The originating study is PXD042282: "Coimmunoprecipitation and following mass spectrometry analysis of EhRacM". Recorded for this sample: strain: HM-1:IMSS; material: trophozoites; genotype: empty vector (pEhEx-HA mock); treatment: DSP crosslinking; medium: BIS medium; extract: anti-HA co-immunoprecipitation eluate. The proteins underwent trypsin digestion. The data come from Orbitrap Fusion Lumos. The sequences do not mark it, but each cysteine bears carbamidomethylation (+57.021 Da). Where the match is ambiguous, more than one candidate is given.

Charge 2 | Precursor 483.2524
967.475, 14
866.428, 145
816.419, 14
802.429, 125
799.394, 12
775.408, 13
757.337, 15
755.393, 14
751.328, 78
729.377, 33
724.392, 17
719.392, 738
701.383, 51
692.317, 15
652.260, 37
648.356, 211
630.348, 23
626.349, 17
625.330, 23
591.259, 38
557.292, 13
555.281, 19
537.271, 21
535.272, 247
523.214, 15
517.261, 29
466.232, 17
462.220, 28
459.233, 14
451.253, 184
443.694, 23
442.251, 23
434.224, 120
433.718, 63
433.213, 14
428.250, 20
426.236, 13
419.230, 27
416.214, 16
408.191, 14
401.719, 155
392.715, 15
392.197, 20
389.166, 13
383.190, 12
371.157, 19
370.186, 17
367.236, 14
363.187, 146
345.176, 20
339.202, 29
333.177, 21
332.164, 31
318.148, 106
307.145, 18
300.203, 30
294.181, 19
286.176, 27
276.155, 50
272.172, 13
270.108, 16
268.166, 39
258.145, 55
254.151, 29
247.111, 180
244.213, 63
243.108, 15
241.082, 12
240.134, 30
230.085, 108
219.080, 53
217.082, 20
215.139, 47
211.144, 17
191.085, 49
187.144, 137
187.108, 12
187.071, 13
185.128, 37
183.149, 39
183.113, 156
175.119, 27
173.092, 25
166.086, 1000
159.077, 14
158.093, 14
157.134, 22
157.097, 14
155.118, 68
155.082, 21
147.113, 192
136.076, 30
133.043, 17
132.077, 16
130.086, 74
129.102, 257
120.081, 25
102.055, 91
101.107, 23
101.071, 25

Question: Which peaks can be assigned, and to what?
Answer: y1 = 147.113 | y2 = 276.155 | y3 = 363.187 | y4 = 434.224 | y5 = 535.272 | y6 = 648.356 | y7 = 719.392 | y8 = 866.428 | y8^2 = 433.718 | b2 = 247.111 | b3 = 318.148 | y1-H2O = 129.102 | y1-NH3 = 130.086 | y2-H2O = 258.145 | y3-H2O = 345.176 | y4-H2O = 416.214 | y5-H2O = 517.261 | y6-H2O = 630.348 | y7-H2O = 701.383 | y8-CH4SO = 802.429 | y8-CH4SO^2 = 401.719 | b2-CH4SO = 183.113 | b3-CH4SO = 254.151 | b4-CH4SO = 367.236 | b7-CH4SO = 626.349 | b8-CH4SO = 755.393 | parent-CH4SO^2 = 451.253 | ALT-H2O internal = 268.166 | ALT internal = 286.176 | M[Oxidation]AL internal = 332.164 | TASE internal = 389.166 | M[Oxidation]ALT internal = 433.213 | immonium K = 101.107 | immonium E = 102.055

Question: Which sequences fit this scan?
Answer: VM[Oxidation]ALTASEK - confident, 99%

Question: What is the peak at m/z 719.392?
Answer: That's y7 at m/z 719.392, in other words the last 7 residues (ALTASEK), charge 1+.

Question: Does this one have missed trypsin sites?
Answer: Count: 0.

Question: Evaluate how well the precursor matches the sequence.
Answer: Against the calculated m/z of 483.2522, the error is +0.3 ppm.

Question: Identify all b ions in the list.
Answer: b2 and b3.